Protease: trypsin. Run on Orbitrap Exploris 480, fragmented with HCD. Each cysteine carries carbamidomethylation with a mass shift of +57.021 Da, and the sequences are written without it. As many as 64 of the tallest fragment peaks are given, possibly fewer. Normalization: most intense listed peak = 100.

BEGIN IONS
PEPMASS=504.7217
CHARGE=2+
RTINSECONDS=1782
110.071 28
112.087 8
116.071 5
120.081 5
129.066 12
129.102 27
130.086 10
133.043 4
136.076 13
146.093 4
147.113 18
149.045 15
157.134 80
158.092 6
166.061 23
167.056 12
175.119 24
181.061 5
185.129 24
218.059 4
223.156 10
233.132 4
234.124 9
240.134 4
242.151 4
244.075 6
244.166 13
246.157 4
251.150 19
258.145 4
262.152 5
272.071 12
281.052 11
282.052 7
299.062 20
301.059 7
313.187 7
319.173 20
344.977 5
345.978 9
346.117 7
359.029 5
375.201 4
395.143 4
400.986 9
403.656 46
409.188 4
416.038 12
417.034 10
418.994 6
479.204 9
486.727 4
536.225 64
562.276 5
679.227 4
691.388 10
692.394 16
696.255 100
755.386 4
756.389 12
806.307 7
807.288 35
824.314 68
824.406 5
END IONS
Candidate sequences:
#1 ALQCGCGSR, probability 0.99
Mods: only the fixed ones
Calculated mass: 1007.4277 Da
Explained intensity: 55%
Bonds covered: 7 of 8
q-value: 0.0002
Observed mass: 1007.429 Da
Order taken from the database: A1-L2
Peak assignments:
mz,ion
696.26,y6
157.13,a2
824.31,y7
536.23,y5
403.66,y7-H2O 2+
807.29,y7-NH3
175.12,y1
185.13,b2
319.17,y3
479.20,y4
112.09,Imm-R-NH3
313.19,b3
806.31,y7-H2O
346.12,int(QCG)
158.09,y1-NH3
262.15,y2
242.15,int(LQ)
133.04,Imm-C(cam)
679.23,y6-NH3
218.06,int(CG)